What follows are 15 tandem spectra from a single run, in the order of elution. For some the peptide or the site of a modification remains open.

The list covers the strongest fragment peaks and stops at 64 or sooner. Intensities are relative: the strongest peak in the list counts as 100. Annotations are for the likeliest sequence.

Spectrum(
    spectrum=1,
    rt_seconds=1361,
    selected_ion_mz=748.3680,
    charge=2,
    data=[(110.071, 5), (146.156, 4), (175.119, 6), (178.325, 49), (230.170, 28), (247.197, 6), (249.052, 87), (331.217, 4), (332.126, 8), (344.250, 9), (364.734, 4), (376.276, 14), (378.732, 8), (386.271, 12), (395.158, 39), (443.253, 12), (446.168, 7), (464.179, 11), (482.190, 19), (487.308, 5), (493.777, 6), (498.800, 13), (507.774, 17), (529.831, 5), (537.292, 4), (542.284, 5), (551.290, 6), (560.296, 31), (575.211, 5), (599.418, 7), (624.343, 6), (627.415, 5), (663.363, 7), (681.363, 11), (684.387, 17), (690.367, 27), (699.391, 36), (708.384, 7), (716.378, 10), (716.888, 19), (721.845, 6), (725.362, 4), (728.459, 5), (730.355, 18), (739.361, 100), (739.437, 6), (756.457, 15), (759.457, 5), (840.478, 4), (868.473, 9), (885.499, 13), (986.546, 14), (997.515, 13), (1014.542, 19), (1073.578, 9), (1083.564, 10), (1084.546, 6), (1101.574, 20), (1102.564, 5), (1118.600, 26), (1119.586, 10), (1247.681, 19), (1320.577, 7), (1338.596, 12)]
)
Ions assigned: none made
Leading candidate: no confident match
Precursor neutral mass: 1494.721 Da

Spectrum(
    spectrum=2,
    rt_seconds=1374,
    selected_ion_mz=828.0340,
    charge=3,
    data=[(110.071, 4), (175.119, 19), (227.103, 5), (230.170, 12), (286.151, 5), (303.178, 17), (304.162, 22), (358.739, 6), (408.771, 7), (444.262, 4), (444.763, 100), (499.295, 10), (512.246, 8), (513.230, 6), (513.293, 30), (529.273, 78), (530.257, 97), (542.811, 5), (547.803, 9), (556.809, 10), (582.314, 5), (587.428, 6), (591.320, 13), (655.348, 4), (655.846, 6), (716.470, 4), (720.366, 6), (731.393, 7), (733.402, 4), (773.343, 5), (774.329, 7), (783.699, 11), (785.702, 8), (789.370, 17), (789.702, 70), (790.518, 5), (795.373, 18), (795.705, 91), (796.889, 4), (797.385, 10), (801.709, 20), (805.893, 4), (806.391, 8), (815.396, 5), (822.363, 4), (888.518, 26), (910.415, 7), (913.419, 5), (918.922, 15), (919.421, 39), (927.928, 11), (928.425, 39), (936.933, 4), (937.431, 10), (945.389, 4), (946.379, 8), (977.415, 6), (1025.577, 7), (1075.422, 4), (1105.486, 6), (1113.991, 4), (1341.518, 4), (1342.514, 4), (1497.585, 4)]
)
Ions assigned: none made
Leading candidate: unidentified
Precursor neutral mass: 2481.080 Da

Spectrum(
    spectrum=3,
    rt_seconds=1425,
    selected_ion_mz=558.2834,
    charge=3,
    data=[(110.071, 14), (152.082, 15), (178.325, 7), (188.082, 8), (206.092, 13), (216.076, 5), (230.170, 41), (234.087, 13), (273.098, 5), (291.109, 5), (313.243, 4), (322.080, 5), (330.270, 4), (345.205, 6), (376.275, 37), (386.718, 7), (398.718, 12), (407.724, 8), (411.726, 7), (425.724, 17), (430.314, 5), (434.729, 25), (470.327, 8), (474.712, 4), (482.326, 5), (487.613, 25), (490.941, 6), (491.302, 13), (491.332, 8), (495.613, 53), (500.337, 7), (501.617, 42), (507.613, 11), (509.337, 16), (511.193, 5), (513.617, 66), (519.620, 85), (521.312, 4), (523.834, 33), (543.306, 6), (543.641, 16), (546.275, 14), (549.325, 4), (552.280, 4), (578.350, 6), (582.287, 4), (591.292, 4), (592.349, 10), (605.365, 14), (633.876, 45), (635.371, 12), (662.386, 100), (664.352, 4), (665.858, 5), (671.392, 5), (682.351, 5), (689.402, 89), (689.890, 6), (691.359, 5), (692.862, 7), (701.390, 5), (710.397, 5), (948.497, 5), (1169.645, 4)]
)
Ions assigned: none made
Leading candidate: not identified
Precursor neutral mass: 1671.828 Da

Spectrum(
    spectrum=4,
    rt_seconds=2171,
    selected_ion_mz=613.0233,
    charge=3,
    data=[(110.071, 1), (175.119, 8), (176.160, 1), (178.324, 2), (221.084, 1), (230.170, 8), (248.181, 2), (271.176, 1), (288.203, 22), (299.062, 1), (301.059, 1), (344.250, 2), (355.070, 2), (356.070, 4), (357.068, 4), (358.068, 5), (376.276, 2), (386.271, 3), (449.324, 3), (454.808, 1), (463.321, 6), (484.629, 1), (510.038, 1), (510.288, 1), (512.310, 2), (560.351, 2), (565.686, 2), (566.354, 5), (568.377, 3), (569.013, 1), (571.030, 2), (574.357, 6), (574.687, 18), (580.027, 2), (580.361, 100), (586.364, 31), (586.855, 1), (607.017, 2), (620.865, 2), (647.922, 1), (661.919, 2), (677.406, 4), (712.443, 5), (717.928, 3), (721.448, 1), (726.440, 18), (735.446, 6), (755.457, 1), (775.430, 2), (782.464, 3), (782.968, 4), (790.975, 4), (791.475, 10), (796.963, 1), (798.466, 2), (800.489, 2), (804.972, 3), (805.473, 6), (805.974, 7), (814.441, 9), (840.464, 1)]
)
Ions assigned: 175.119: y1 +R, 288.203: y2 +L, 814.441: y8, 386.271: b1 +(+229.16)-R, 512.310: b4 2+ +LS(+79.97)K(+229.16), 775.430: b10 2+, 271.176: y2-NH3, 620.865: y10-H3PO4 2+, 677.406: y11-H3PO4 2+, 568.377: b3-H3PO4, 463.321: b4-H3PO4 2+, 661.919: b9-H3PO4 2+, 726.440: b10-H3PO4 2+, 580.361: p-H3PO4 3+, 607.017: p-H2O 3+, 230.170: intact tag
Leading candidate: (+229.16)-RLS(+79.97)K(+229.16)PGTAAELR
Confidence in the match: more likely than not, 80%
Precursor neutral mass: 1836.048 Da

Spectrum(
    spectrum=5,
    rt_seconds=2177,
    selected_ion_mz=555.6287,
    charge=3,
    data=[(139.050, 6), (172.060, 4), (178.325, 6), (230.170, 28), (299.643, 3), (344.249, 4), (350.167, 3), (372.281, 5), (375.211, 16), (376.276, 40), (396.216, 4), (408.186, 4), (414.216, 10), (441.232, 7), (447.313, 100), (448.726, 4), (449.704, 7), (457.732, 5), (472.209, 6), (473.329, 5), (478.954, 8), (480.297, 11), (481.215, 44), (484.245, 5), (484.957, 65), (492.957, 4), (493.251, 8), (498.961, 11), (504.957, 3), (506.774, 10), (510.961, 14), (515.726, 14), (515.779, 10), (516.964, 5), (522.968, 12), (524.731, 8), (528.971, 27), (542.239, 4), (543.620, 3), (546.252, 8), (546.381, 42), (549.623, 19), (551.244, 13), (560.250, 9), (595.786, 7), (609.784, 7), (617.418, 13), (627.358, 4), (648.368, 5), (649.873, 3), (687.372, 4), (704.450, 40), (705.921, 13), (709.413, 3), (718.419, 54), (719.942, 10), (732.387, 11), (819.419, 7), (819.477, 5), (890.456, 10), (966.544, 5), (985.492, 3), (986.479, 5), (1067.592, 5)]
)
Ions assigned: none made
Leading candidate: not identified
Precursor neutral mass: 1663.864 Da

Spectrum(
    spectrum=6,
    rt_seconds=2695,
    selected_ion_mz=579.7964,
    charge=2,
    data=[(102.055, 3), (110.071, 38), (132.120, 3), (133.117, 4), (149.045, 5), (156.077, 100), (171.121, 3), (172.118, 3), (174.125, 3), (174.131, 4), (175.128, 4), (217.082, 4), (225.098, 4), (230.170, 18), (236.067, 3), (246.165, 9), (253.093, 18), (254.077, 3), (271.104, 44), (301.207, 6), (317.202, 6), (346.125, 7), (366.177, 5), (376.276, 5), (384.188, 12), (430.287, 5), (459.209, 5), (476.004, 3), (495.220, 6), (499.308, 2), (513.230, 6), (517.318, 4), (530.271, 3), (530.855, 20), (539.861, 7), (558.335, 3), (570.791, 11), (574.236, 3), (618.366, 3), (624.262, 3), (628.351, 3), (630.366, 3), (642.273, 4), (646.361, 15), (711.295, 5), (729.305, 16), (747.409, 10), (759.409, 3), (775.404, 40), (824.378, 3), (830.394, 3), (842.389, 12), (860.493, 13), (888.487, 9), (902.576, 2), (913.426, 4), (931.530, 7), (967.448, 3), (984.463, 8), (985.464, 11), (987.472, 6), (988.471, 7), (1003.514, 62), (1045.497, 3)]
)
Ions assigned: 642.273: y5, 729.305: y6 +S, 842.389: y7 +I, 317.202: b1 +(+229.16)-S, 430.287: b2 +I, 517.318: b3 +S, 984.463: b7, 624.262: y5-H2O, 711.295: y6-H2O, 824.378: y7-H2O, 499.308: b3-H2O, 967.448: b7-NH3, 570.791: p-H2O 2+, 230.170: intact tag
Leading candidate: (+229.16)-SISSGS(+79.97)RR
Confidence in the match: less likely, 30%
Not ruled out: (+229.16)-SISS(+79.97)GSRR, less likely, 5%
These differ only in where the modification sits.
Precursor neutral mass: 1157.578 Da

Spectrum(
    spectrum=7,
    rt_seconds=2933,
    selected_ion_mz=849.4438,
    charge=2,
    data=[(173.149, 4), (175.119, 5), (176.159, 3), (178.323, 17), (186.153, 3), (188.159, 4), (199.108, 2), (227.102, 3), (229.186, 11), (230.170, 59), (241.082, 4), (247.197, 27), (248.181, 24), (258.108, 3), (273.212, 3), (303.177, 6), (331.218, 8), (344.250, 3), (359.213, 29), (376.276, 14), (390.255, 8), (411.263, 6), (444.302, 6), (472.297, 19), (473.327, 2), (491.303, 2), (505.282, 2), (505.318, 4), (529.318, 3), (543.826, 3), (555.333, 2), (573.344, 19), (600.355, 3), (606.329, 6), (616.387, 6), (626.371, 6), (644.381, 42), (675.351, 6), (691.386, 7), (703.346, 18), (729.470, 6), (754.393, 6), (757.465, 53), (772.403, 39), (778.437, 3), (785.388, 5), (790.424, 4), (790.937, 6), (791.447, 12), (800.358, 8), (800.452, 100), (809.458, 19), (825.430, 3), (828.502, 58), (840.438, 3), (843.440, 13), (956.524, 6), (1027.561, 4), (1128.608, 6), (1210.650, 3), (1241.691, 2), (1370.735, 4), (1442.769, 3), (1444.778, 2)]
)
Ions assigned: none made
Leading candidate: no peptide assigned
Precursor neutral mass: 1696.873 Da

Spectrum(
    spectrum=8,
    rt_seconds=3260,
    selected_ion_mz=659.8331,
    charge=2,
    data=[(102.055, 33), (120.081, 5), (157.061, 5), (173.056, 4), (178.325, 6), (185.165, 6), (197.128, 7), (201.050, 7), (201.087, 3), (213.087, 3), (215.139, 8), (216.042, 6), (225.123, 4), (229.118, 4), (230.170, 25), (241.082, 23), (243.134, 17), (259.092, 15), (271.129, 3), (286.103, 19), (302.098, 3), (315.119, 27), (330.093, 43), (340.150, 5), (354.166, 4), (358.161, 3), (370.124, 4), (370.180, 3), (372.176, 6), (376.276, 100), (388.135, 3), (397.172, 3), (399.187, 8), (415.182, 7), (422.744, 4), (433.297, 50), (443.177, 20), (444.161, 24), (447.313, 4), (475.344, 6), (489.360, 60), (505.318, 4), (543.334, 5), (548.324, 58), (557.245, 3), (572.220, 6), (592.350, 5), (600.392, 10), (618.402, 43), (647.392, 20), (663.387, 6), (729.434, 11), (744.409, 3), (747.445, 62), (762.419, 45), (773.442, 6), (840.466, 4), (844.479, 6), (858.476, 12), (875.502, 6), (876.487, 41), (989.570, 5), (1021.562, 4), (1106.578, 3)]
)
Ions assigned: none made
Leading candidate: no confident match
Precursor neutral mass: 1317.652 Da

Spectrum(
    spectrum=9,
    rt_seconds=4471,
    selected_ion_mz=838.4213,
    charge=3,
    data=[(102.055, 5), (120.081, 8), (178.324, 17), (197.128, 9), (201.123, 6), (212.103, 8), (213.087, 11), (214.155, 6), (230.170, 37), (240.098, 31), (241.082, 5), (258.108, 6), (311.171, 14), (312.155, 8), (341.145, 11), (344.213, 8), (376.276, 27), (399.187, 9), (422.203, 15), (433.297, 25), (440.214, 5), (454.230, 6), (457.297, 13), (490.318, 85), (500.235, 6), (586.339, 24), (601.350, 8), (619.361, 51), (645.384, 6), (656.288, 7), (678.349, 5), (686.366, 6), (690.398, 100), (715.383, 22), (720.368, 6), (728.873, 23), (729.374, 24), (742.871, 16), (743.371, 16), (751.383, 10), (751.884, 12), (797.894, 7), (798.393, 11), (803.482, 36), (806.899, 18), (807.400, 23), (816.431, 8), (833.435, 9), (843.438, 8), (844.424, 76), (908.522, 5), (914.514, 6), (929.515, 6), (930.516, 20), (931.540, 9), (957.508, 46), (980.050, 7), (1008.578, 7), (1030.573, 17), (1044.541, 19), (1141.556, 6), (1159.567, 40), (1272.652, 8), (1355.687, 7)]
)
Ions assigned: none made
Leading candidate: no reliable match
Precursor neutral mass: 2512.242 Da

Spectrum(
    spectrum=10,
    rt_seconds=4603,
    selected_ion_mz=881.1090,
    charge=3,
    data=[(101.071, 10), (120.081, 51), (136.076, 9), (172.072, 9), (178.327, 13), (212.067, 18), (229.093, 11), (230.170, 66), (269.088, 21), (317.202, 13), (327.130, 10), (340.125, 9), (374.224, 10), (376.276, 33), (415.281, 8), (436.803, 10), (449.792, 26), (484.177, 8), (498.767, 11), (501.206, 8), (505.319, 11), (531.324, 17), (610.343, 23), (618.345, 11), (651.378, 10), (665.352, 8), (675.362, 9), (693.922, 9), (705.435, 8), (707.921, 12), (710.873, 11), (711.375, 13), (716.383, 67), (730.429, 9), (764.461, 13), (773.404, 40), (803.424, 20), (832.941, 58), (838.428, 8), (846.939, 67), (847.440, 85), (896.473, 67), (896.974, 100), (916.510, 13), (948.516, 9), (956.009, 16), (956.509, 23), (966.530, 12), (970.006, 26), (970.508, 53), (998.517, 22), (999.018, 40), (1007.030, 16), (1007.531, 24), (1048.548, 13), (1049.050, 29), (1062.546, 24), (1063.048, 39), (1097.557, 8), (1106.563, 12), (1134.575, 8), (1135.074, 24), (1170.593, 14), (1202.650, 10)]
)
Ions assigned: none made
Leading candidate: none found
Precursor neutral mass: 2640.305 Da

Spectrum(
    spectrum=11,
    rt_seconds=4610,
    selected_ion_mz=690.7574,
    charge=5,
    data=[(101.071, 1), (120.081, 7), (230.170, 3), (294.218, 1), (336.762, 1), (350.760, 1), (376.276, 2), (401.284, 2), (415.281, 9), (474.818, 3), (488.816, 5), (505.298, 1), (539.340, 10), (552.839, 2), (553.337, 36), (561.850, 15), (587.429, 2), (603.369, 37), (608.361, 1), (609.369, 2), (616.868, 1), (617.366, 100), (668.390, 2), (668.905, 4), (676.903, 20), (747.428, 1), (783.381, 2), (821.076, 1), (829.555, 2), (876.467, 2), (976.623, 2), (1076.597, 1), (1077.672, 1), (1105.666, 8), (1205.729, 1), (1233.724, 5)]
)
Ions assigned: none made
Leading candidate: unidentified
Precursor neutral mass: 3448.751 Da

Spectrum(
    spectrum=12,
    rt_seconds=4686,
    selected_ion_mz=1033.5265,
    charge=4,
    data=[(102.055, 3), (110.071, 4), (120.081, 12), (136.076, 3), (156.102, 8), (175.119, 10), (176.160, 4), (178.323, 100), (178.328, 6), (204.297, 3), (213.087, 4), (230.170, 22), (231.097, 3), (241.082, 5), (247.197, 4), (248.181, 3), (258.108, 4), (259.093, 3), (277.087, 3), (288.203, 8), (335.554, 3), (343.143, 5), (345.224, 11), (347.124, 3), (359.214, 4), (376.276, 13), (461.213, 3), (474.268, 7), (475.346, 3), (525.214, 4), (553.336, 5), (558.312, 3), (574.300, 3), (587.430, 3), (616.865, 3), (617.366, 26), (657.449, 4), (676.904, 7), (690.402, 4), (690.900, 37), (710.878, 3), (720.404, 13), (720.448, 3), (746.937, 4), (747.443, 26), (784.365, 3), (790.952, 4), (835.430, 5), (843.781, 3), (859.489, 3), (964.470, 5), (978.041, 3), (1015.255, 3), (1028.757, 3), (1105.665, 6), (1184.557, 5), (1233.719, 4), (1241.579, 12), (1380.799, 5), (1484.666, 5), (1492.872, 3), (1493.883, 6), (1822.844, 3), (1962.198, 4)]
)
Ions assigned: none made
Leading candidate: not identified
Precursor neutral mass: 4130.077 Da

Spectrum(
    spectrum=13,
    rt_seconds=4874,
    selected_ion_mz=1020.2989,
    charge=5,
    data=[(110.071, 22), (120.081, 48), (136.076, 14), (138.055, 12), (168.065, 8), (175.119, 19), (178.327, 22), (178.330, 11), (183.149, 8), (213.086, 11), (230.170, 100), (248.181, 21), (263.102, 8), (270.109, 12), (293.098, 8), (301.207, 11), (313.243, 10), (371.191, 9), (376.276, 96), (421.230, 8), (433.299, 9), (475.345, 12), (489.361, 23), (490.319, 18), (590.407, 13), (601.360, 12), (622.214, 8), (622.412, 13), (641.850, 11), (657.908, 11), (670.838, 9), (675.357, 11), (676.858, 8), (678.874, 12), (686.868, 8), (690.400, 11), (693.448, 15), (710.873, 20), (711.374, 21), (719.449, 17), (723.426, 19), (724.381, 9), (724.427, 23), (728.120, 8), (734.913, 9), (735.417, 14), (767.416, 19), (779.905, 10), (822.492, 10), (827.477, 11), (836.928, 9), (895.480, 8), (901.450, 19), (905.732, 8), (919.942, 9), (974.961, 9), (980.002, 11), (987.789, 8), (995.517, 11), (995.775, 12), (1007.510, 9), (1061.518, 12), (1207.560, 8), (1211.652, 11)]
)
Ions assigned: none made
Leading candidate: no reliable match
Precursor neutral mass: 5096.458 Da

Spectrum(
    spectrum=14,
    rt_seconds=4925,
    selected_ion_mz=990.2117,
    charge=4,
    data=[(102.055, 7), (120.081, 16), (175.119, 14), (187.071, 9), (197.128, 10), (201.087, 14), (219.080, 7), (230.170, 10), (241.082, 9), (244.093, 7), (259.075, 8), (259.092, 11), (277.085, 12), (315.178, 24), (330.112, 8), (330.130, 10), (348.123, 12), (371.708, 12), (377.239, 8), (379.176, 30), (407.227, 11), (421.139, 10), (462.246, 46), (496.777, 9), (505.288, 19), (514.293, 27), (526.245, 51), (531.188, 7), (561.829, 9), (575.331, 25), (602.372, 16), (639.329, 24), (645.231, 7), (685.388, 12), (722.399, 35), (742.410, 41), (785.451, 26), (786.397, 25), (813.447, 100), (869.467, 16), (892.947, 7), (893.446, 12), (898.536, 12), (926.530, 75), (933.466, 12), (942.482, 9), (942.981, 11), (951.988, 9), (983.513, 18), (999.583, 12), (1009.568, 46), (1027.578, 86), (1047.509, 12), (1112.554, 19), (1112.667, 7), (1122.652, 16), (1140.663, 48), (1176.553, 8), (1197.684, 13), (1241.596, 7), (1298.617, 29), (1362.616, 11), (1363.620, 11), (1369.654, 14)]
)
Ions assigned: 175.119: y1 +R, 379.176: y3 +GM(+15.99), 526.245: y4 +F, 639.329: y5 +I, 786.397: y6 +F, 933.466: y7 +F, 1047.509: y8 +N, 1176.553: y9 +E, 1362.616: y11 +GE, 377.239: b1 +(+229.16)-F, 315.178: y3-CH4SO, 462.246: y4-CH4SO, 575.331: y5-CH4SO, 722.399: y6-CH4SO, 869.467: y7-CH4SO, 983.513: y8-CH4SO, 1112.554: y9-CH4SO, 1241.596: y10-CH4SO, 1298.617: y11-CH4SO, 1369.654: y12-CH4SO, 102.055: Imm-E, 120.081: Imm-F, 230.170: intact tag, 1363.620: y11 13C
Leading candidate: (+229.16)-FMLNGALTIGTMDGANVEMAEEAGEENFFIFGM(+15.99)R
Confidence in the match: highly likely, 90%
Elemental formula: C170[13C]4H266N41[15N]O55S4
Explained intensity: 38%
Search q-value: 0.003
Precursor neutral mass: 3956.818 Da
Order taken from the database: M2-A23, G24-E25, G32-M33

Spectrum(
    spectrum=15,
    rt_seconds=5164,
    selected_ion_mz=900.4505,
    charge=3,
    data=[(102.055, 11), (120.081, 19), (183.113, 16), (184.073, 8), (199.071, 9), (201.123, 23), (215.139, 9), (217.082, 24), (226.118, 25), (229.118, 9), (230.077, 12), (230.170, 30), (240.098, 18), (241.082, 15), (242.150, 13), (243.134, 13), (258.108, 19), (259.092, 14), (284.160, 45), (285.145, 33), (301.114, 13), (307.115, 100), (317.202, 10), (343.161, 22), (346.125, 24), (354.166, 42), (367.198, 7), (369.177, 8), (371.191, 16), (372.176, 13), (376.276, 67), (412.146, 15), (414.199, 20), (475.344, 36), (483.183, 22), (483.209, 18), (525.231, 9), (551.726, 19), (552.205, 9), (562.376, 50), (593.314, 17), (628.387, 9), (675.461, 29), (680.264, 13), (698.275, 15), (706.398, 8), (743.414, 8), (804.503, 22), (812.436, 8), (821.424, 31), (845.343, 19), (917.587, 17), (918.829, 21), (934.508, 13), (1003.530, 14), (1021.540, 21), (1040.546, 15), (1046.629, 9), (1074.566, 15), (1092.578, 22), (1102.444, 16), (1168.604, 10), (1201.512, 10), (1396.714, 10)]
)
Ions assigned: 376.276: y1 +K(+229.16), 475.344: y2 +V, 562.376: y3 +S, 675.461: y4 +L, 804.503: y5 +E, 917.587: y6 +L, 1046.629: y7 +E, 240.098: b2-H3PO4, 412.146: b4-H3PO4, 483.183: b5-H3PO4, 698.275: b7-H3PO4, 845.343: b8-H3PO4, 1102.444: b10-H3PO4, 1201.512: b11-H3PO4, 301.114: internal QDG, 354.166: internal ELE-H2O, 371.191: internal LQE, 372.176: internal ELE, 102.055: Imm-E, 120.081: Imm-F, 230.170: intact tag
Leading candidate: (+42.01)-S(+79.97)QDGASQFQEVILQELELSVK(+229.16)
Confidence in the match: more likely than not, 75%
Not ruled out: (+42.01)-SQDGAS(+79.97)QFQEVILQELELSVK(+229.16), less likely, 25%
These differ only in where the modification sits.
Precursor neutral mass: 2698.330 Da

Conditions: The sample derives from Mus musculus. Experimental condition: strain: C57BL/6J; material: quadriceps muscle; extract: TiO2 phosphopeptide enrichment (acetyl-lysine flow-through); sex: male; mixed groups: young, aged, aged + Corylin, pooled reference. The peptides come from proteins digested with trypsin. Instrument: Orbitrap Fusion Lumos.